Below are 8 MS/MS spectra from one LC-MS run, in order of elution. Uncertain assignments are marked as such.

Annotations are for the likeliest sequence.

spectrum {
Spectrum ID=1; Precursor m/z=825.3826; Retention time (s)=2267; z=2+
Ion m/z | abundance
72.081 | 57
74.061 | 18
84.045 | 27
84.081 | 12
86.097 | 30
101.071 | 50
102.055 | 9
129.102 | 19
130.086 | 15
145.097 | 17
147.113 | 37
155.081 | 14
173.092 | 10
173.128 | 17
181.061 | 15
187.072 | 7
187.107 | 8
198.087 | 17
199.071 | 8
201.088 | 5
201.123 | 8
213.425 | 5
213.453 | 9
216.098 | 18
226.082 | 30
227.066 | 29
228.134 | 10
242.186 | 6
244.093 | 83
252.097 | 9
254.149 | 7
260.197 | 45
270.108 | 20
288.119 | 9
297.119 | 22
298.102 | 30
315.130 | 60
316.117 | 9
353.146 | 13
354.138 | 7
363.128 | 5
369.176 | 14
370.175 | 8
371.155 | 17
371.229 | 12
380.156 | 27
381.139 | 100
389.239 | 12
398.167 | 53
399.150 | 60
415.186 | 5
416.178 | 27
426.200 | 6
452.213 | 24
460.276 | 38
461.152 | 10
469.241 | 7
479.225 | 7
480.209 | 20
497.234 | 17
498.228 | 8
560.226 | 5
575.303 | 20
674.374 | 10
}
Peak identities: 244.093 b2; 399.150 b4-17; 315.130 b3; 72.081 imm. V; 398.167 b4-18; 101.071 a1; 260.197 y2; 460.276 y4; 147.113 y1; 298.102 b3-17; 86.097 imm. L/I; 226.082 b2-18; 227.066 b2-17; 416.178 b4; 84.045 imm. E-18; 297.119 b3-18; 575.303 y5; 270.108 int. DAT-18; 129.102 y1-18; 216.098 a2; 74.061 imm. T; 497.234 b5-18; 145.097 int. AT-28; 173.128 int. TV-28; 130.086 y1-17; 155.081 int. AT-18; 389.239 y3; 371.229 y3-18; 84.081 imm. K-17; 173.092 int. AT; 461.152 int. SDEE; 674.374 y6; 288.119 int. DAT; 102.055 imm. E; 316.117 int. DAE; 187.107 int. VS; 201.123 int. TV; 187.072 int. DA; 242.186 y2-18; 201.088 int. AE
Matches: {"QDATVSDEEVDAEIK picked at isotope +1": 0.99}
Share of listed intensity explained: 73%
Bonds covered: 9 of 14
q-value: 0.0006
Organism: Fructobacillus tropaeoli
Measured neutral mass: 1648.751 Da (M+1 peak)

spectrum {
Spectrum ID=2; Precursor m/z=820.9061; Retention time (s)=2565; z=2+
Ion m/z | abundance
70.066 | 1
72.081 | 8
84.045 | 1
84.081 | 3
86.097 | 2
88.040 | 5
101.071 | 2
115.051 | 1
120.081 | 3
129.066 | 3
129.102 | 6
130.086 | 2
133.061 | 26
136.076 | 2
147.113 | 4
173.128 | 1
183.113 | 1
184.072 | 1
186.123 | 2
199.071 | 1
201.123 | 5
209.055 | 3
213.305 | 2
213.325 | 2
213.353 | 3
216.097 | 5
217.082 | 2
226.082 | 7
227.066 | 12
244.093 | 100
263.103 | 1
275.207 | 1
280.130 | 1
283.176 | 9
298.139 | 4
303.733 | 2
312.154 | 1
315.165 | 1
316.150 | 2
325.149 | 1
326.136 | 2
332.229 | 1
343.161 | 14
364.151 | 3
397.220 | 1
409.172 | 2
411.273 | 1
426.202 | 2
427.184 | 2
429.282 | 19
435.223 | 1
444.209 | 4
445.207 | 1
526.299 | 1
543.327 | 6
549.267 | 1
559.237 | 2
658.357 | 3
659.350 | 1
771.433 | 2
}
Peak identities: 244.093 b2; 429.282 y4; 343.161 b3; 227.066 b2-17; 283.176 int. PGK; 72.081 imm. V; 226.082 b2-18; 543.327 y5; 129.102 y1-18; 201.123 int. VT; 216.097 a2; 88.040 a1; 444.209 b4; 298.139 int. VTD-18; 147.113 y1; 658.357 y6; 120.081 imm. F; 84.081 imm. K-17; 364.151 int. TDF; 86.097 imm. L/I; 426.202 b4-18; 771.433 y7; 186.123 int. GK; 427.184 b4-17; 130.086 y1-17; 326.136 b3-17; 217.082 int. TD; 101.071 imm. Q; 316.150 int. VTD; 136.076 imm. Y; 559.237 b5; 173.128 int. VT-28; 315.165 a3; 275.207 y2; 84.045 imm. Q-17; 70.066 imm. P; 183.113 int. VT-18; 325.149 b3-18; 397.220 int. NPGK; 263.103 int. DF; 199.071 int. TD-18; 332.229 y3; 526.299 y5-17; 411.273 y4-18
Matches: {"DQVTDFYLDNPGKK picked at isotope +1": 0.99}
Share of listed intensity explained: 83%
Bonds covered: 11 of 13
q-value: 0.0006
Organism: Fructobacillus tropaeoli
Measured neutral mass: 1639.798 Da (M+1 peak)

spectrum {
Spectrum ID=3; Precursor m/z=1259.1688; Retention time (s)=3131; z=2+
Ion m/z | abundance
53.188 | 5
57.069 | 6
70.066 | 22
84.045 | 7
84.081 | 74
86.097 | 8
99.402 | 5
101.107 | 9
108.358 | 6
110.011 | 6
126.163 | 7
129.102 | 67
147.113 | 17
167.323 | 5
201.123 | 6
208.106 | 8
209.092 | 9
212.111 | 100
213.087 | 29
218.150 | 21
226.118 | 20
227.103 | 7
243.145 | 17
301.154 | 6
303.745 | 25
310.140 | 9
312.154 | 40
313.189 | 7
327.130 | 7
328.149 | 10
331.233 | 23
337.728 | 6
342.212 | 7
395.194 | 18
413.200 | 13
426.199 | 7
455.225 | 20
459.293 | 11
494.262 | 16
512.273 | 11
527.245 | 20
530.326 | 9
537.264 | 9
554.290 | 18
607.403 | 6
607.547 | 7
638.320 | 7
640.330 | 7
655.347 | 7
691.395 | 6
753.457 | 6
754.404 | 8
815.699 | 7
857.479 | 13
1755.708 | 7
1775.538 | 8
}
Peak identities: 84.081 imm. K-17; 129.102 y1-18; 312.154 int. PDV; 331.233 y3; 70.066 imm. P; 218.150 y2; 527.245 int. PETAQ; 226.118 b2-17; 455.225 b4; 554.290 b5; 147.113 y1; 243.145 b2; 857.479 y8; 413.200 int. PDVT; 459.293 y4; 512.273 int. PDVTV; 328.149 int. TPE; 310.140 int. TPE-18; 101.107 a1; 530.326 y5; 537.264 b5-17; 86.097 imm. L/I; 754.404 b7; 313.189 int. AQL; 655.347 b6; 327.130 int. NPD; 640.330 int. PETAQL; 638.320 b6-17; 84.045 imm. E-18; 426.199 int. NPDV; 201.123 y2-17
Matches: {"KNPDVTVGYTQELLTPETAQLAK picked at isotope +1": 0.99}
Share of listed intensity explained: 62%
Bonds covered: 11 of 22
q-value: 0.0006
Organism: Fructobacillus tropaeoli
Measured neutral mass: 2516.323 Da (M+1 peak)

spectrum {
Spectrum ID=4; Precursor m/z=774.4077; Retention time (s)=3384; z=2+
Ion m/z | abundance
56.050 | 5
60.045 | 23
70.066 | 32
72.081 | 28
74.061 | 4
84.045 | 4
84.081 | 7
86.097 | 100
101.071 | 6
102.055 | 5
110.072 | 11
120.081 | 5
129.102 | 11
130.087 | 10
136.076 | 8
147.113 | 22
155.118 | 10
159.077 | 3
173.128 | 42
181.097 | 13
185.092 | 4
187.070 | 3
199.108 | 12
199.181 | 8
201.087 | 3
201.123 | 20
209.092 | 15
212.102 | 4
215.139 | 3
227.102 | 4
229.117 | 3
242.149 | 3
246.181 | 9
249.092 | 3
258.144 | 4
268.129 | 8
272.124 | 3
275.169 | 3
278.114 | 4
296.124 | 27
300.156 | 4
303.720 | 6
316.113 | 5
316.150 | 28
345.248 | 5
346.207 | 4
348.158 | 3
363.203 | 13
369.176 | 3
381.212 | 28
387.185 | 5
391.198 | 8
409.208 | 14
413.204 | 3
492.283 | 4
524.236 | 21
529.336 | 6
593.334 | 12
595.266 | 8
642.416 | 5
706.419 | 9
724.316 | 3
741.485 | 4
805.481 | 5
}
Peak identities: 86.097 imm. L/I; 173.128 int. SL-28; 70.066 imm. P; 72.081 imm. V; 316.150 int. SLD; 296.124 b3-18; 60.045 imm. S; 147.113 y1; 524.236 b5-18; 201.123 int. SL; 209.092 b2-18; 409.208 b4-18; 199.108 a2; 593.334 y5; 129.102 y1-18; 130.087 y1-17; 706.419 y6; 246.181 y2; 595.266 b6-18; 84.081 imm. K-17; 529.336 y5-64; 387.185 int. SLDA; 345.248 y3; 642.416 y6-64; 316.113 int. DAE; 102.055 a1; 805.481 y7; 74.061 imm. T; 227.102 b2; 492.283 y4; 84.045 imm. E-18; 185.092 int. PS; 300.156 int. LDA; 741.485 y7-64; 413.204 int. PSLD; 229.117 int. LD; 215.139 int. IT; 187.070 int. DA; 348.158 int. TM[+15.9949]V; 724.316 b7-18; 249.092 int. TM[+15.9949]; 201.087 int. AE; 159.077 int. DA-28
Matches: {"EPSLDAEVITM[+15.9949]VVK picked at isotope +1": 0.99}
Share of listed intensity explained: 78%
Bonds covered: 8 of 13
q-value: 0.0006
Organism: Fructobacillus tropaeoli
Measured neutral mass: 1546.801 Da (M+1 peak)

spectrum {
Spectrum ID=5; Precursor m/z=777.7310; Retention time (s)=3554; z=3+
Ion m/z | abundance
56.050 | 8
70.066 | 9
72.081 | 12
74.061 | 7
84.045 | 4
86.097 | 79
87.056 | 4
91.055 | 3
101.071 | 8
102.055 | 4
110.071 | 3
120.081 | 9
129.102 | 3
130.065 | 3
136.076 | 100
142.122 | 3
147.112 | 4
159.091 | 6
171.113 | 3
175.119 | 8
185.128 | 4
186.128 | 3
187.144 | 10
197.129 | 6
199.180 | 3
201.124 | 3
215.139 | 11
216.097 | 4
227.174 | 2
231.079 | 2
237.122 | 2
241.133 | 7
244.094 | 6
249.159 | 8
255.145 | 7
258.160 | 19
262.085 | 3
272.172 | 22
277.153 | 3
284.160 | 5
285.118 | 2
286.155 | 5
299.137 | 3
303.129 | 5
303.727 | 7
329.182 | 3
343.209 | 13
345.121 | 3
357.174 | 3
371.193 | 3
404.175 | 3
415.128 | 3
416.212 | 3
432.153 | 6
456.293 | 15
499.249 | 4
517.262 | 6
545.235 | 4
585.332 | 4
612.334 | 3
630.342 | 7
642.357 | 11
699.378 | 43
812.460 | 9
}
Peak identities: 136.076 imm. Y; 86.097 imm. L/I; 699.378 y7; 272.172 y2; 456.293 y4; 343.209 y3; 215.139 b2; 642.357 y6; 187.144 a2; 812.460 y8; 70.066 imm. P; 101.071 imm. Q; 249.159 int. YL-28; 175.119 y1; 630.342 b6; 74.061 imm. T; 255.145 y2-17; 517.262 b5; 244.094 int. GGE; 197.129 b2-18; 284.160 b3-18; 303.129 int. SSQ; 87.056 imm. N; 216.097 int. SQ; 102.055 imm. E; 84.045 imm. E-18; 185.128 int. LA; 585.332 y5; 499.249 b5-18; 329.182 int. SQI; 262.085 int. NM[+15.9949]; 404.175 int. TSSQ; 416.212 int. SSQI; 612.334 b6-18; 171.113 int. LG; 357.174 int. LGGE; 201.124 int. LS; 371.193 b4-18; 199.180 int. IL-28; 277.153 int. YL; 285.118 int. SSQ-18; 227.174 int. IL
Matches: {"LTSSQILSNM[+15.9949]TYYLGGELAPR picked at isotope +1": 0.98}
Share of listed intensity explained: 80%
Bonds covered: 11 of 20
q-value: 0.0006
Organism: Fructobacillus tropaeoli
Measured neutral mass: 2330.171 Da (M+1 peak)

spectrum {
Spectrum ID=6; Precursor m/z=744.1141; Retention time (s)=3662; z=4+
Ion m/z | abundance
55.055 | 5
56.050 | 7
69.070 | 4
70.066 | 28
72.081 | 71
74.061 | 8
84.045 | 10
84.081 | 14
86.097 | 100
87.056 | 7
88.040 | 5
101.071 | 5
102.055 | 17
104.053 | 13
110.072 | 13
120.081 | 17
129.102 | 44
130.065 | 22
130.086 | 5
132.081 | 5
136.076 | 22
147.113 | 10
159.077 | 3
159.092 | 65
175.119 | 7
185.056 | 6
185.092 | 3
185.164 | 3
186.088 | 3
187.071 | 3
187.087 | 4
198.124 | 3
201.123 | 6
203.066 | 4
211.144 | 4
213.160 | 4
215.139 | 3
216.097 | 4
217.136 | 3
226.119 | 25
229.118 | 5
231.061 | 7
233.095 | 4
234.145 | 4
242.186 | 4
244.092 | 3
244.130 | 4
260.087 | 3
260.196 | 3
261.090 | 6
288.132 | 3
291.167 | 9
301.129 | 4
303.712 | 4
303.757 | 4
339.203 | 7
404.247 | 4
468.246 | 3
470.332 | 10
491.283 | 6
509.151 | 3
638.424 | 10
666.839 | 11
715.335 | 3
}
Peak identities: 86.097 imm. L/I; 72.081 imm. V; 159.092 imm. W; 129.102 y1-18; 70.066 imm. P; 136.076 imm. Y; 102.055 imm. E; 84.081 imm. K-17; 104.053 imm. M; 147.113 y1; 84.045 imm. E-18; 291.167 y3; 74.061 y1(2+); 231.061 b2; 491.283 y5; 261.090 int. ME; 201.123 int. SI; 130.086 y1-17; 229.118 int. EV; 88.040 a1; 203.066 a2; 234.145 y2; 233.095 int. TM; 404.247 y4; 242.186 int. KL; 244.130 int. DK; 187.071 int. DA; 159.077 int. DA-28; 288.132 int. WT; 260.087 int. N[+0.9840]GS; 215.139 int. LT; 185.092 int. PS; 509.151 b4
Matches: {"DDYDKLTMEVWTN[+0.9840]GSIKPSDALSLGSK picked at isotope +2": 0.55, "none of these": 0.45}
Measured neutral mass: 2972.427 Da (M+2 peak)

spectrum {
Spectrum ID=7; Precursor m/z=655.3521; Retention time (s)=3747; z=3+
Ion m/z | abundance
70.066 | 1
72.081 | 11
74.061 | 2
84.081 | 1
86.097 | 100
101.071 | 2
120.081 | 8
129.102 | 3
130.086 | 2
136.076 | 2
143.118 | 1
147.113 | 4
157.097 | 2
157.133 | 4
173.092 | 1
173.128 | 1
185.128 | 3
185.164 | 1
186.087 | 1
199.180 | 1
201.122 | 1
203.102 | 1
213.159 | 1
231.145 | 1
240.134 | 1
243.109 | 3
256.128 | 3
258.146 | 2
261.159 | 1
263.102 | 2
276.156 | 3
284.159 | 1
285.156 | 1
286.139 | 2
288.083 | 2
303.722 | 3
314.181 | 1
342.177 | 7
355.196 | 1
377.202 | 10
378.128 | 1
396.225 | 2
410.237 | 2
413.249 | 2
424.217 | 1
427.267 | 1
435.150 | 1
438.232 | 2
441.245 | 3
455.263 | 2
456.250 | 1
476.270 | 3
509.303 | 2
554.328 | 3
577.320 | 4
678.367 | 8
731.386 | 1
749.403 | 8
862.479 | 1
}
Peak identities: 86.097 imm. L/I; 72.081 imm. V; 377.202 y3; 749.403 y7; 678.367 y6; 120.081 imm. F; 342.177 b4; 147.113 y1; 577.320 y5; 157.133 int. LA-28; 476.270 y4; 243.109 int. GGQ; 441.245 b5; 185.128 int. LA; 129.102 a2; 554.328 b6; 276.156 y2; 258.146 y2-18; 288.083 int. DDG; 157.097 b2; 74.061 y1(2+); 413.249 a5; 286.139 int. DGL; 101.071 imm. Q; 130.086 y1-17; 263.102 int. FD; 314.181 a4; 186.087 int. GQ; 201.122 int. TV; 173.092 int. AT; 435.150 int. FDDG; 424.217 b5-17; 203.102 int. TT; 862.479 y8; 185.164 int. VL-28; 285.156 int. GQV; 173.128 int. TV-28; 213.159 int. VL; 378.128 int. FDD; 84.081 imm. K-17; 731.386 y7-18; 261.159 int. LF
Matches: {"VGGQVLFDDGLLATTVTEK picked at isotope +1": 0.99}
Share of listed intensity explained: 89%
Bonds covered: 12 of 18
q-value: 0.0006
Organism: Fructobacillus tropaeoli
Measured neutral mass: 1963.034 Da (M+1 peak)

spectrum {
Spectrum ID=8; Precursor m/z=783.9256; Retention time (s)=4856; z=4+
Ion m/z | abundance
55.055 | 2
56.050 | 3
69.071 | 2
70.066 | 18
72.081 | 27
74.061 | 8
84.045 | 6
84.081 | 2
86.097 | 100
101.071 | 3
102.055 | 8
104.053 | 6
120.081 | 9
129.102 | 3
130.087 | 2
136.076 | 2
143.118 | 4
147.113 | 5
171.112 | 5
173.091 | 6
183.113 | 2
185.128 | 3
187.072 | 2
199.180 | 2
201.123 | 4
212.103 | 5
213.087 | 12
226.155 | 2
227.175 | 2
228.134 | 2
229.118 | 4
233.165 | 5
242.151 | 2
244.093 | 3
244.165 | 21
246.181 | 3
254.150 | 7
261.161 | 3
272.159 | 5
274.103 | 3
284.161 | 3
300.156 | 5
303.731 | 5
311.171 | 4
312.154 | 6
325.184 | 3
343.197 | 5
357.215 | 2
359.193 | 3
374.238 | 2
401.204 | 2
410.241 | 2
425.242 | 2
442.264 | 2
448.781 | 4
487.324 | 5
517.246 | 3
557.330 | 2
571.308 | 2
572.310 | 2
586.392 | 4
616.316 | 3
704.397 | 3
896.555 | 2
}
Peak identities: 86.097 imm. L/I; 72.081 imm. V; 244.165 y4(2+); 70.066 imm. P; 120.081 imm. F; 102.055 imm. E; 74.061 y1(2+); 254.150 int. AVT-18; 84.045 imm. E-18; 173.091 int. TA; 104.053 imm. M; 272.159 int. AVT; 212.103 int. PN; 487.324 y4; 147.113 y1; 171.112 int. AV; 343.197 int. AVTA; 300.156 int. GEL; 143.118 int. AV-28; 201.123 int. VT; 586.392 y5; 229.118 int. VE; 448.781 y8(2+); 311.171 int. PNV; 616.316 b6; 129.102 a2; 517.246 b5; 101.071 imm. Q; 246.181 y2; 185.128 int. IA; 274.103 int. ESG; 199.180 int. LI-28; 183.113 int. VT-18; 228.134 int. QV; 401.204 int. TAVE; 374.238 y3; 84.081 imm. K-17; 242.151 int. LQ; 896.555 y8; 227.175 int. LI; 357.215 y3-17; 130.087 y1-17; 410.241 int. PNVV; 187.072 int. GE
Matches: {"VGMTQVFTESGELIAVTAVEATPNVVLQVK picked at isotope +2": 0.90}
Share of listed intensity explained: 83%
Bonds covered: 8 of 29
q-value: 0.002
Organism: Fructobacillus tropaeoli
Measured neutral mass: 3131.673 Da (M+2 peak)

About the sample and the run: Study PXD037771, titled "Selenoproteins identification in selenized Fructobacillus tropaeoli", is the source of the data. The biological source of the sample is Fructobacillus tropaeoli. The sample: strain: CRL 2034; material: cell-free extract; medium: MRSf; time: 24 h growth; extract: size-exclusion chromatography selenium peak fraction, trypsin digest. Protease: trypsin. Setup: Q Exactive HF, HCD.